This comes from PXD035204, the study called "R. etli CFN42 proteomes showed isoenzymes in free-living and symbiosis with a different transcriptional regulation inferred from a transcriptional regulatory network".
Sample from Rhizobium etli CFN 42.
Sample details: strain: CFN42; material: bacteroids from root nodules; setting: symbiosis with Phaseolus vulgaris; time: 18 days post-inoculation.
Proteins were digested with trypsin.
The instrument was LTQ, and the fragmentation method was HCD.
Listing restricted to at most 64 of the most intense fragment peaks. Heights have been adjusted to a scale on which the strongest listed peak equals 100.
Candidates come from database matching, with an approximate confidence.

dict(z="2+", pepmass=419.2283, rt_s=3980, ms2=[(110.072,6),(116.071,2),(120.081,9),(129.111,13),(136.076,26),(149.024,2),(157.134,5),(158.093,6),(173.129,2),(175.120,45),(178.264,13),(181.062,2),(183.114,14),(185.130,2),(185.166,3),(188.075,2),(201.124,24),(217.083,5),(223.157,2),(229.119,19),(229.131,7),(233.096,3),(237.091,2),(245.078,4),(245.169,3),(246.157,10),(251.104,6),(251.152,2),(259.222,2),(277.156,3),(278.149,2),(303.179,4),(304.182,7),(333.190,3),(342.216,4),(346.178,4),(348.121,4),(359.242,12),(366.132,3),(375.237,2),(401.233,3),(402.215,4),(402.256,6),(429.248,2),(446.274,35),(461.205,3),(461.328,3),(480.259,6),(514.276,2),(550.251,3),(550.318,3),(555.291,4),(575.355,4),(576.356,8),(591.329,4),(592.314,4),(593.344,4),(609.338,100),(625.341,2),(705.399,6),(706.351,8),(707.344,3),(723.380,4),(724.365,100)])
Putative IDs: {"IDYSLAR": 0.99}
Elemental formula: C37H60N10O12
Precursor mass error: +3.4 ppm
Matched intensity: 71%
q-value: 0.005
Neutral mass: 836.442 Da
Annotation: 136.076: imm(Y), 157.134: int. LA-28, 158.093: y1-17, 175.120: y1, 185.130: int. LA, 201.124: a2, 229.119: b2, 229.131: y2-17, 246.157: y2, 251.104: int. YS, 342.216: y3-17, 348.121: int. DYS-18, 359.242: y3, 366.132: int. DYS, 429.248: y4-17, 446.274: y4, 461.205: b4-18, 591.329: y5-18, 592.314: y5-17, 609.338: y5, 706.351: y6-18, 707.344: y6-17, 724.365: y6